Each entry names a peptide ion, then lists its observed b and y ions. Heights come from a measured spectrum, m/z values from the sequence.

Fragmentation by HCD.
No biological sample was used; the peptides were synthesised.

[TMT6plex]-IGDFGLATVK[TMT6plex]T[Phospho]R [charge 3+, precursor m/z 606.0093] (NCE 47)
175.1190[28] "y1"
343.2543[26] "b1"
400.2757[12] "b2"
515.3027[100] "b3"
662.3711[15] "b4"
719.3926[68] "b5"
832.4766[16] "b6"
903.5137[9] "b7"
1004.5614[4] "b8"

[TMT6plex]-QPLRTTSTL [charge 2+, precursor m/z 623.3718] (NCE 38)
132.1019[7] "y1"
233.1496[16] "y2"
320.1816[2] "y3"
358.2288[100] "b1"
362.7370[13] "b4^2"
413.2608[5] "b5^2"
455.2816[3] "b2"
463.7847[5] "b6^2"
507.3007[13] "b7^2"
557.8245[16] "b8^2"
568.3656[17] "b3"
678.3781[4] "y6"
791.4622[4] "y7"
888.5149[95] "y8"
1013.5941[2] "b7"

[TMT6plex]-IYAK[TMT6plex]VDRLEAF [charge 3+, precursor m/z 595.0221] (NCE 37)
166.0863[55] "y1"
237.1234[20] "y2"
343.2543[43] "b1"
467.8099[48] "b4^2"
506.3176[18] "b2"
517.3442[34] "b5^2"
574.8576[100] "b6^2"
577.3547[27] "b3"
603.8558[9] "y8^2"
635.3511[70] "y5"
639.3744[18] "y9^2"
720.9061[93] "y10^2"
750.3781[7] "y6"
773.9715[7] "b9^2"
849.4465[14] "y7"
1277.7415[5] "y9"
1440.8048[7] "y10"

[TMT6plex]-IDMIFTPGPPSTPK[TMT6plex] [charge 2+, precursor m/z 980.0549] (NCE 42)
343.2543[16] "b1"
376.2757[15] "y1"
458.2812[100] "b2"
473.3285[69] "y2"
574.3762[5] "y3"
589.3217[47] "b3"
661.4082[3] "y4"
702.4058[23] "b4"
758.4610[6] "y5"
849.4742[11] "b5"
855.5137[10] "y6"
912.5352[3] "y7"
950.5219[4] "b6"
1009.5880[5] "y8"
1104.5961[1] "b8"

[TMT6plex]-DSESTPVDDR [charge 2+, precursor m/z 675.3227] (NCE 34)
175.1190[39] "y1"
290.1459[100] "y2"
345.1971[12] "b1"
405.1729[2] "y3"
432.2292[2] "b2"
561.2718[9] "b3"
601.2940[5] "y5"
648.3038[6] "b4"
702.3417[2] "y6"
749.3515[20] "b5"
789.3737[4] "y7"
918.4163[1] "y8"
945.4727[4] "b7"
1005.4484[6] "y9"
1060.4996[31] "b8"
1175.5265[9] "b9"

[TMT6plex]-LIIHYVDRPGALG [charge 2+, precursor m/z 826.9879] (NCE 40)
343.2543[100] "b1"
414.2347[13] "y5"
456.3383[70] "b2"
569.4224[48] "b3"
570.3358[62] "y6"
620.3742[7] "b8^2"
685.3628[6] "y7"
706.4813[23] "b4"
784.4312[15] "y8"
869.5446[7] "b5"
947.4945[19] "y9"
1083.6400[6] "b7"
1084.5535[23] "y10"
1197.6375[19] "y11"
1310.7216[16] "y12"

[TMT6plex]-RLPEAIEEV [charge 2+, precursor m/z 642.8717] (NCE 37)
118.0863[19] "y1"
247.1288[5] "y2"
363.2290[45] "b4^2"
376.1714[2] "y3"
386.2713[17] "b1"
398.7476[56] "b5^2"
455.2896[35] "b6^2"
499.3554[11] "b2"
519.8109[100] "b7^2"
584.3322[62] "b8^2"
725.4507[18] "b4"
796.4879[35] "b5"
909.5719[16] "b6"
1038.6145[16] "b7"
1167.6571[5] "b8"

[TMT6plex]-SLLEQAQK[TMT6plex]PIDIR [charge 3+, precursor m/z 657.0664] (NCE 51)
175.1190[68] "y1"
288.2030[100] "y2"
317.2022[38] "b1"
403.2299[2] "y3"
430.2863[35] "b2"
543.3704[21] "b3"
613.3668[4] "y5"
672.4130[16] "b4"
800.4716[9] "b5"
871.5087[3] "b6"
999.5672[1] "b7"

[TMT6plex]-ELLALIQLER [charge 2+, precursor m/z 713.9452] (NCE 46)
175.1190[63] "y1"
304.1616[7] "y2"
359.2128[72] "b1"
417.2456[7] "y3"
472.2969[54] "b2"
545.3042[5] "y4"
585.3809[61] "b3"
656.4180[100] "b4"
658.3882[7] "y5"
769.5021[41] "b5"
771.4723[5] "y6"
842.5094[7] "y7"
882.5862[6] "b6"
955.5935[5] "y8"
1010.6448[1] "b7"
1068.6776[6] "y9"